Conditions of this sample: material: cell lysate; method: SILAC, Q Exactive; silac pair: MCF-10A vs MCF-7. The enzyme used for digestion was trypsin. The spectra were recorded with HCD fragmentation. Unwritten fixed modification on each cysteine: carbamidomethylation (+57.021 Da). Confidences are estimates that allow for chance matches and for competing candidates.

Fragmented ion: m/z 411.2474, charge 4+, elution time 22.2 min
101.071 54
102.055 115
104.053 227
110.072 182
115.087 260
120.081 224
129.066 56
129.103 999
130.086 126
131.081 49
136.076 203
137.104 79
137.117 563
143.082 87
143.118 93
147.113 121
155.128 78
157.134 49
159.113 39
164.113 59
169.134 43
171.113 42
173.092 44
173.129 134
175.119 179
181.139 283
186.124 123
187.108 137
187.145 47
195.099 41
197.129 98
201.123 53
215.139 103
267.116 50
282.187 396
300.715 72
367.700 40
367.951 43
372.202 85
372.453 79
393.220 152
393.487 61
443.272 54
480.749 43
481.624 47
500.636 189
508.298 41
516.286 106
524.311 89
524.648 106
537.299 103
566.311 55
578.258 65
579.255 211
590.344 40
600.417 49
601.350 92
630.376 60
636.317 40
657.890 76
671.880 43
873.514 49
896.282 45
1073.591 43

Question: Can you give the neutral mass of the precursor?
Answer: From (m/z − 1.00728) × 4 we get 1640.960 Da.

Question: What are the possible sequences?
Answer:
1) AAGKLKAEGSEIRLAK [99%]

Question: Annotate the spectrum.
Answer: 147.113 [y1+]; 600.417 [y5+]; 300.715 [y5++]; 873.514 [y8+]; 1073.591 [y10+]; 537.299 [y10++]; 601.350 [y11++]; 657.890 [y12++]; 481.624 [y13+++]; 500.636 [y14+++]; 524.311 [y15+++]; 393.487 [y15++++]; 143.082 [b2+]; 129.103 [y1-H2O+]; 130.086 [y1-NH3+]; 201.123 [y2-NH3+]; 115.087 [a2+]; 102.055 [Imm-E]; 524.648 [y15+++ isotope]